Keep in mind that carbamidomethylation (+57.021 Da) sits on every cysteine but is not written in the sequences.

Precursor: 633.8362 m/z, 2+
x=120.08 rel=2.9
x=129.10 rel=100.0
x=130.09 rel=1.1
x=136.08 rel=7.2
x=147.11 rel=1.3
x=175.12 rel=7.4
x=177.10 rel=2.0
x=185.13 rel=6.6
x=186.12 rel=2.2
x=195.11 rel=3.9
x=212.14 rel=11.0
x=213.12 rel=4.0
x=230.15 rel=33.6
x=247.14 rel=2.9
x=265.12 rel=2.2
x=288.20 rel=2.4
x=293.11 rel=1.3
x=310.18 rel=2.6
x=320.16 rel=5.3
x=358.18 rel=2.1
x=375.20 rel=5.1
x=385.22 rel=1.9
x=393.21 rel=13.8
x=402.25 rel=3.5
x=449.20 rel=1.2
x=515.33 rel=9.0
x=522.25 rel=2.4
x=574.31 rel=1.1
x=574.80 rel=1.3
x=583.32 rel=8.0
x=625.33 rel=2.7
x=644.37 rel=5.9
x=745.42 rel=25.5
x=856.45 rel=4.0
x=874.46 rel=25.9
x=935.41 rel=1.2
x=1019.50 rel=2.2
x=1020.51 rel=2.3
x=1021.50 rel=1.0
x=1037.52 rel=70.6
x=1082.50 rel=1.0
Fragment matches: 175.12 -> y1, 288.20 -> y2, 402.25 -> y3, 515.33 -> y4, 644.37 -> y5, 745.42 -> y6, 874.46 -> y7, 1037.52 -> y8, 583.32 -> y9(2+), 230.15 -> b2, 393.21 -> b3, 522.25 -> b4, 385.22 -> y3-NH3, 856.45 -> y7-H2O, 574.31 -> y9-H2O(2+), 574.80 -> y9-NH3(2+), 212.14 -> b2-H2O, 213.12 -> b2-NH3, 375.20 -> b3-H2O, 625.33 -> precursor-NH3(2+), 265.12 -> internal-YE-CO, 293.11 -> internal-YE, 136.08 -> Imm-Y
Hits:
1. TKYETELNLR, firm, 99%
Molecular formula: C55H91N15O19 | Share of listed intensity explained: 64% | Bond coverage: 9 of 9 | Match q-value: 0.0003 | Source protein: Keratin, type I cytoskeletal 14 (KRT14, P02533) | Neutral mass: 1265.658 Da

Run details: Taxonomy: Homo sapiens. Digestion was done with trypsin. Instrument = Q Exactive; fragmentation = HCD.